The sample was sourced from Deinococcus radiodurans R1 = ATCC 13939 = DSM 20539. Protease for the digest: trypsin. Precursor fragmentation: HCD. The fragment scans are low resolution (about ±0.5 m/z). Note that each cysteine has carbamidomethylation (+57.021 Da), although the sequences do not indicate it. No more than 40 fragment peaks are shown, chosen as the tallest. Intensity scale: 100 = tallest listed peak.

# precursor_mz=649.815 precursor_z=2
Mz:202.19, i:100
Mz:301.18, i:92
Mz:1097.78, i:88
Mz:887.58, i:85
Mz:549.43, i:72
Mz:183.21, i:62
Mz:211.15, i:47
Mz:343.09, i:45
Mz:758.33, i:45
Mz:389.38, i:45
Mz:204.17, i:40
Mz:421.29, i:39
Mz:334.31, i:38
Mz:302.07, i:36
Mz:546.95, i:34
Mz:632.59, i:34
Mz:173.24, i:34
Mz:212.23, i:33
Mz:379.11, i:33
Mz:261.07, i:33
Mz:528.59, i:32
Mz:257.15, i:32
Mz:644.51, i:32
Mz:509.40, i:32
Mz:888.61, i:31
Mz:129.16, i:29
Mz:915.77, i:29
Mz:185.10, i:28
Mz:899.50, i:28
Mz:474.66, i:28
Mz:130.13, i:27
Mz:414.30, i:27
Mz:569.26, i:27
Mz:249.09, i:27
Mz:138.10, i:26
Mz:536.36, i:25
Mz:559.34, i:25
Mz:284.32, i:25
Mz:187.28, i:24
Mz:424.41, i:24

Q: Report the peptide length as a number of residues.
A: Peptide length = 12 residues.

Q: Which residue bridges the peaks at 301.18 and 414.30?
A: For a gap of 113.12, the match is leucine or isoleucine (L/I), with residue mass 113.08.

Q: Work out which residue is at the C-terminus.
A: Lysine [K].

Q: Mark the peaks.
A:
204.17: y2
301.18: y3
414.30: y4
644.51: y6
758.33: y7
887.58: y8
1097.78: y10
549.43: y10++
202.19: b2
129.16: y1-H2O
187.28: y2-NH3
284.32: y3-NH3
185.10: b2-NH3
888.61: y8 iso1

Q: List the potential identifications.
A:
1) SNPLENDDLPGK - 0.99

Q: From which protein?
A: DNA topoisomerase (ATP-hydrolyzing) (DR_0906, Q9RVW5), residues 414 to 425.